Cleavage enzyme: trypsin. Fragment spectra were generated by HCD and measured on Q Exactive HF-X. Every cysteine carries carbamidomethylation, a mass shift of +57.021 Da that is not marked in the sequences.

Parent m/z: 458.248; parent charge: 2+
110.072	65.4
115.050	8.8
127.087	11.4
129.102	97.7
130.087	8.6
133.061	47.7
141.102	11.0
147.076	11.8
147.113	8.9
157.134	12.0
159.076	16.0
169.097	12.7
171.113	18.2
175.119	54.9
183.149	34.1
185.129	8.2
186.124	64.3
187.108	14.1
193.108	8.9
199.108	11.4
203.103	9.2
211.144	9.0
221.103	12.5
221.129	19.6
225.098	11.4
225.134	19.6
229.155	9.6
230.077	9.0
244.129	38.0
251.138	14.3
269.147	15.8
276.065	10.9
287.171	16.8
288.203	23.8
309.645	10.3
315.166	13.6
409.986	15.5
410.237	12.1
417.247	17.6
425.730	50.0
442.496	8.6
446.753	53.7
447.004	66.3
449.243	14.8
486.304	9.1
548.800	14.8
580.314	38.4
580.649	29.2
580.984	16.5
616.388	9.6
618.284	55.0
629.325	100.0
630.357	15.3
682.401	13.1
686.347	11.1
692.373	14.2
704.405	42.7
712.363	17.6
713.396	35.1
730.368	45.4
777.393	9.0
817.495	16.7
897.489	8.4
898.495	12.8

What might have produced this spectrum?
{"GKTPDEIR": 0.99}

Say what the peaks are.
b(2)-NH3 169.10
y(1) 175.12
b(2) 186.12
b(3) 287.17
y(2) 288.20
y(5) 2+ 315.17
y(3) 417.25
parent-H2O 2+ 449.24
y(5) 629.33
y(6)-H2O 712.36
y(6) 730.37

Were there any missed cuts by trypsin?
n = 1; after K2.

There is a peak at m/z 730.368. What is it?
The peak at m/z 730.368 is the ion y(6), which here means the last 6 residues (TPDEIR), charge 1+.